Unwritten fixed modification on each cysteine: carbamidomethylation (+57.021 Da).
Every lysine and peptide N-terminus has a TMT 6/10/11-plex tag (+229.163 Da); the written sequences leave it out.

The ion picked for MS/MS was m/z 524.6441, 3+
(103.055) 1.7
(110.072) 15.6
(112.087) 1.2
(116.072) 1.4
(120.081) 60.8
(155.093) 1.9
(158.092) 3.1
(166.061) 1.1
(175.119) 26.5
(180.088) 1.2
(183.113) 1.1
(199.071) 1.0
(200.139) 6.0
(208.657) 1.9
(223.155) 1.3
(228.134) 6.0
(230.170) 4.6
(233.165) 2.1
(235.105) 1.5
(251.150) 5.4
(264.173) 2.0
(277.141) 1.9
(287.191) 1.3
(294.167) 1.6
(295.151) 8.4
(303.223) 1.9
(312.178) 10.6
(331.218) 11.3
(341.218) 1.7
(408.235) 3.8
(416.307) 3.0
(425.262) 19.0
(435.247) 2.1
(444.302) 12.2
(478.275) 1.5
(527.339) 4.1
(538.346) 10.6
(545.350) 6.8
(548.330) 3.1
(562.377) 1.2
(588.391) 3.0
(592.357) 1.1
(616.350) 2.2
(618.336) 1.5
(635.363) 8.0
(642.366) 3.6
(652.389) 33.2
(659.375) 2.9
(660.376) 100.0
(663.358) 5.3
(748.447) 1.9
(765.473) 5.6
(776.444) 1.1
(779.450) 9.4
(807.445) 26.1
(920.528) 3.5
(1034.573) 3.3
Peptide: TITDFINILHR (confidence 99%)
Formula: C69[13C]4H119N18[15N]O19; Monoisotopic mass: 1570.9034 Da; Precursor error: +4.5 ppm; Cleavages seen: 10 of 10; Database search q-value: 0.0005; Cleavage: one end was not made by the enzyme; Residues whose order the peaks leave open: none
Ions assigned: 110.072 is immonium H | 112.087 is immonium R-NH3 | 120.081 is immonium F | 158.092 is y1-NH3 | 175.119 is y1 | 200.139 is internal-IN-CO | 223.155 is internal-LH-CO | 228.134 is internal-IN | 230.170 is whole tag | 251.150 is internal-LH | 294.167 is y2-H2O | 295.151 is y2-NH3 | 303.223 is a1 | 312.178 is y2 | 331.218 is b1 | 341.218 is internal-INI | 408.235 is y3-NH3 | 416.307 is a2 | 425.262 is y3 | 444.302 is b2 | 478.275 is internal-NILH | 527.339 is b3-H2O | 538.346 is y4 | 545.350 is b3 | 635.363 is y5-NH3 | 642.366 is b4-H2O | 652.389 is y5 | 660.376 is b4 | 748.447 is y6-NH3 | 765.473 is y6 | 779.450 is a5 | 807.445 is b5 | 920.528 is b6 | 1034.573 is b7

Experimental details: Sample origin: Homo sapiens. The protease used was trypsin.